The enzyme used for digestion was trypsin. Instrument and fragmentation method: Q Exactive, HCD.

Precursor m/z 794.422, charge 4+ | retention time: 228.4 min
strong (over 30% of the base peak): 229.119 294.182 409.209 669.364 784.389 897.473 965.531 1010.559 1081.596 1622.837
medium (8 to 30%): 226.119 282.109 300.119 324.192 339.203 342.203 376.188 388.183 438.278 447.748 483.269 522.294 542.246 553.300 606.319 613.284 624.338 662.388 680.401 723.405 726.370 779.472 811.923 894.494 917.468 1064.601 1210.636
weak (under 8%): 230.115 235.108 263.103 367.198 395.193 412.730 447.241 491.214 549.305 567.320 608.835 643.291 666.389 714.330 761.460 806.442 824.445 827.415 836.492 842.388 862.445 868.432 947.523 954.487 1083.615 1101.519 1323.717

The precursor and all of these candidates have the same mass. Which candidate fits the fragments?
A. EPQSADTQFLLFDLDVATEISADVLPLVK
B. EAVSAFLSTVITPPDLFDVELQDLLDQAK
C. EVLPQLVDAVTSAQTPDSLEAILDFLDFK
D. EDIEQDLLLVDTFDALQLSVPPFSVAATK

Option C.

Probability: 90%
Annotated peaks: y2 294.182; y3 409.209; y4 522.294; y5 669.364; y6 784.389; y7 897.473; y8 1010.559; y9 1081.596; y10 1210.636; y14 1622.837; y14^2 811.923; y15^2 862.445; b2 229.119; b3 342.203; b5 567.320; b6 680.401; b7 779.472; b8 894.494; b9 965.531; b10 1064.601; b13 1323.717; y16-H2O^2 917.468; b3-H2O 324.192; b5-H2O 549.305; b6-H2O 662.388; b7-H2O 761.460; b9-H2O 947.523; internal-PQ 226.119; internal-QT 230.115; internal-DF-CO 235.108; internal-DF 263.103; internal-PDS-H2O 282.109; internal-PDS 300.119; internal-LPQ 339.203; internal-LDF 376.188; internal-TSAQ 388.183; internal-DFLD 491.214; internal-PDSLE 542.246; internal-PQLVD 553.300; internal-PDSLEA 613.284; internal-PQLVDA 624.338